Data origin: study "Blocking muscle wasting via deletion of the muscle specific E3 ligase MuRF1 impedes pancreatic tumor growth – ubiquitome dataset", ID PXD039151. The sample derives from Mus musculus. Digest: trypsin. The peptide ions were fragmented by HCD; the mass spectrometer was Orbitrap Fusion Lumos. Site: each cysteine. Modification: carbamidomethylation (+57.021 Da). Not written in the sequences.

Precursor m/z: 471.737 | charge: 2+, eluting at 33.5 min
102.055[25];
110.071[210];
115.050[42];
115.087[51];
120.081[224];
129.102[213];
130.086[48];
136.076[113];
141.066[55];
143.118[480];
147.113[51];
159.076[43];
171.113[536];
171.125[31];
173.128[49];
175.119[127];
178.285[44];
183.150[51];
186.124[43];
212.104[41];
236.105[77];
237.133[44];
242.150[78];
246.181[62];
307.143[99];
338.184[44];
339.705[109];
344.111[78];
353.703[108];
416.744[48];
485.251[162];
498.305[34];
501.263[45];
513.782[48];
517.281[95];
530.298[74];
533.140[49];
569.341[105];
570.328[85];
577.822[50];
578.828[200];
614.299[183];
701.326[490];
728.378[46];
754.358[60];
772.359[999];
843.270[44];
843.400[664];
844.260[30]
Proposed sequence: VAASEFYR
Certainty: very high, 99%
Modified residues: none | Calculated mass: 941.4607 Da | Share of listed intensity explained: 64% | Measured neutral mass: 941.459 Da | Residues whose order the peaks leave open: none
Marked peaks: E immonium at 102.055, F immonium at 120.081, Y immonium at 136.076, int(AS-18) at 141.066, a_2 at 143.118, int(AS) at 159.076, b_2 at 171.113, y_1 at 175.119, b_3 at 242.150, y_2 at 338.184, y_3 at 485.251, y_4 at 614.299, y_5 at 701.326, y_6-18 at 754.358, y_6 at 772.359, y_7 at 843.400